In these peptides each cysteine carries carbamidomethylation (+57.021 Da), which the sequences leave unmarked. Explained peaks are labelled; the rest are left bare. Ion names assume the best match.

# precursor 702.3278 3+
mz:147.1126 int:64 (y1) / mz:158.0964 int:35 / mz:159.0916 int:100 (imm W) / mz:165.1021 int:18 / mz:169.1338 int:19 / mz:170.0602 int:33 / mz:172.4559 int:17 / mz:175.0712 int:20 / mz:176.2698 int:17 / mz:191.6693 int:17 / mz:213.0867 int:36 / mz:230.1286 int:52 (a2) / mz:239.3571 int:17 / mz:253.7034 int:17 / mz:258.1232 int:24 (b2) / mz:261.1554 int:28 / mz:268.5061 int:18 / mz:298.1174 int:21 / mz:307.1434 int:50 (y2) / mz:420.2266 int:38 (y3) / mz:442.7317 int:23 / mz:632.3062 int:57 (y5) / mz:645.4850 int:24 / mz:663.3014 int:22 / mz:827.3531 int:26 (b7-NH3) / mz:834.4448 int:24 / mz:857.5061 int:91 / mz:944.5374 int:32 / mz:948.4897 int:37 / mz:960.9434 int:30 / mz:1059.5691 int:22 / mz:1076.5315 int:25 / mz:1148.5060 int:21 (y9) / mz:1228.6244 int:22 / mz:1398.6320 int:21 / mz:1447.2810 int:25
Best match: WATNPHHLVEQCPDICK, 0.90
Formula: C91H137N27O27S2
Monoisotopic mass: 2103.9619 Da
Mass error: -0.1 ppm
Matched intensity: 38%
Bonds covered: 6 of 16
From protein: Synaptophysin like 1 (SYPL1, E6ZFJ4)
Residues: 165-181
Residues the ladder does not order: W1-A2, T3-L8, V9-C12, P13-D14

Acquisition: Material from Dicentrarchus labrax was analysed. The proteins had been digested by trypsin. MS/MS acquired on Q Exactive.